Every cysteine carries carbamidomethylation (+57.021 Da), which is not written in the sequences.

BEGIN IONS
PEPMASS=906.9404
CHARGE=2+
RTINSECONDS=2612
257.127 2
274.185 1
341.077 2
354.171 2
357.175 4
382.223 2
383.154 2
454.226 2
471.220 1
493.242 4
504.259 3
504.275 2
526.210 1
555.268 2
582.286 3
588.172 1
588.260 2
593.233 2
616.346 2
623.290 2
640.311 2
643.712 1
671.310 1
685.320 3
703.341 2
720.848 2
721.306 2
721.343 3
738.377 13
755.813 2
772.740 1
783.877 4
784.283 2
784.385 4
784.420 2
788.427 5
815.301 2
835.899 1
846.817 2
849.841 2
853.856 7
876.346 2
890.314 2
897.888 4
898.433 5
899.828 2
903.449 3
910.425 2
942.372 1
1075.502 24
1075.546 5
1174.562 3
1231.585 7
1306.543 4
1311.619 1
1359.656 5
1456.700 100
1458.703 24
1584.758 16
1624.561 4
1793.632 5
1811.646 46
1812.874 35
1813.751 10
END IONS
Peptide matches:
1. VEQPQGVGDDTALNDVR, 0.99
Elemental formula: C74H121N23O30 | Precursor error: +0.7 ppm | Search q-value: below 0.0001 | Precursor neutral mass: 1811.866 Da
Peaks accounted for: y14 at 1456.700, prec at 1812.874, y10 at 1075.502, y15 at 1584.758, b7 at 738.377, y12 at 1231.585, prec-NH3 2+ at 898.433, y13 at 1359.656, y7 at 788.427, y15-NH3 2+ at 784.385, y15-H2O 2+ at 783.877, b3 at 357.175, b5 at 582.286, y8 at 903.449, b7-NH3 at 721.343, y11 at 1174.562, b9 at 910.425, b4 at 454.226, y5 at 616.346, y13-H2O 2+ at 671.310, y2 at 274.185

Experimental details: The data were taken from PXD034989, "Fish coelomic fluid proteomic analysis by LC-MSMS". Peptides were generated by digestion with trypsin. The instrument used was timsTOF Pro.